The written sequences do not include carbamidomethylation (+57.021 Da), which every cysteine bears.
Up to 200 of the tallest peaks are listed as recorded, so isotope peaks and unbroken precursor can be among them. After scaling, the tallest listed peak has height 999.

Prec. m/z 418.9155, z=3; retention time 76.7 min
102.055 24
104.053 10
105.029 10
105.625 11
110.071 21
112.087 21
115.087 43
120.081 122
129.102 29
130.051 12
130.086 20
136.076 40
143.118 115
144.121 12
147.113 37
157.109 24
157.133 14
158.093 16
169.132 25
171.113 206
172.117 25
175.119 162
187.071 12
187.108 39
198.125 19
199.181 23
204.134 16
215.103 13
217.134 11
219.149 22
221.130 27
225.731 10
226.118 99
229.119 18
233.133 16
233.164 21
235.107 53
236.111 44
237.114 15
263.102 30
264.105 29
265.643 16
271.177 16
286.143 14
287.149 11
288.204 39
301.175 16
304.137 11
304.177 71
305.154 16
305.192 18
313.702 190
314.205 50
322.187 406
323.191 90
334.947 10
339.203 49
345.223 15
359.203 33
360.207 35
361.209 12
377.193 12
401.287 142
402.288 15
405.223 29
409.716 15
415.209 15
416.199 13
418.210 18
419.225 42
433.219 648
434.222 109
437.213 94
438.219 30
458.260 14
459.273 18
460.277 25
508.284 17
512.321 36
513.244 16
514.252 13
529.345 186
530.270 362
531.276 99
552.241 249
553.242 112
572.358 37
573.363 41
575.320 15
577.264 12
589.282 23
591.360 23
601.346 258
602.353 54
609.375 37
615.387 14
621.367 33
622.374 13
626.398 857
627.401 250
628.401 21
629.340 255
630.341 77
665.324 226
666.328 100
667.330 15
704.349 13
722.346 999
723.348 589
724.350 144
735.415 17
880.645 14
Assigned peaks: 102.055 imm. E, 112.087 imm. R-NH3, 120.081 imm. F, 157.109 y1-H2O, 158.093 y1-NH3, 175.119 y1, 198.125 internal PQ-CO, 226.118 internal PQ, 265.643 b4++, 271.177 y2-NH3, 288.204 y2, 304.177 b2, 305.192 y5-NH3++, 313.702 y5++, 314.205 y5++ M+1, 339.203 internal PQL, 401.287 y3, 402.288 y3 M+1, 405.223 a3, 415.209 b3-H2O, 433.219 b3, 434.222 b3 M+1, 512.321 y4-NH3, 513.244 b4-NH3, 529.345 y4, 530.270 b4, 531.276 b4 M+1, 601.346 a5, 602.353 a5 M+1, 609.375 y5-NH3, 626.398 y5, 627.401 y5 M+1, 628.401 y5 M+2, 629.340 b5, 630.341 b5 M+1
Sequences that fit:
- RFEPVPQLLR (confidence 0.99)
Theoretical neutral mass: 1253.7244 Da; Mass error: +0.2 ppm; Cleavages seen: 8 of 9; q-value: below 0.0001; Observed mass: 1253.725 Da; Stretches of unproven order: R1-F2

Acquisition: The digest was prepared with trypsin. The spectra come from Orbitrap Exploris 480, and fragmentation was by HCD.